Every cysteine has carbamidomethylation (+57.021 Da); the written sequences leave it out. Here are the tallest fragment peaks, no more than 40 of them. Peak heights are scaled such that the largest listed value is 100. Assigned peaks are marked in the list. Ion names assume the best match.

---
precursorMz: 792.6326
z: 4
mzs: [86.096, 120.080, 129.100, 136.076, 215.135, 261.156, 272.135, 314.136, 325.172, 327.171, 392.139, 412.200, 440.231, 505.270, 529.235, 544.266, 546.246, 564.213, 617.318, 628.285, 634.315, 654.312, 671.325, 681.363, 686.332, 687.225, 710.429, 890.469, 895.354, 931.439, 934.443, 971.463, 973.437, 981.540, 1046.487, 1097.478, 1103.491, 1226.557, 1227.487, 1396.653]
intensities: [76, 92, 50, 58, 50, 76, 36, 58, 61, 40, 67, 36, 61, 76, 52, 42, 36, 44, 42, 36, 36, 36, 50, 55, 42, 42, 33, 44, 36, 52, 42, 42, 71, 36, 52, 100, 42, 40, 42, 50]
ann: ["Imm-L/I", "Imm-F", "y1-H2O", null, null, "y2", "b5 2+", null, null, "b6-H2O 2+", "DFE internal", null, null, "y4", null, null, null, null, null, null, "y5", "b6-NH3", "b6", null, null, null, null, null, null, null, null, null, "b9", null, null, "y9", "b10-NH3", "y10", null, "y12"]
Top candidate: GKEDLQTNSFPVLLTQGLESNDFEMLNK
ID confidence: 90%
PTMs: none; Error: -15.1 ppm; Intensity explained: 46%; Bonds covered: 9 of 27; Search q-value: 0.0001; Protein: WD repeat-containing protein 43 (WDR43, Q15061); Species: Homo sapiens

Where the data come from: The specimen is from Homo sapiens. Recorded for this sample: strain: 201B7 induced pluripotent stem cell line (passage 32); material: cell lysate tryptic digest. Proteins were subjected to digestion with trypsin. Acquisition was done on TripleTOF 5600.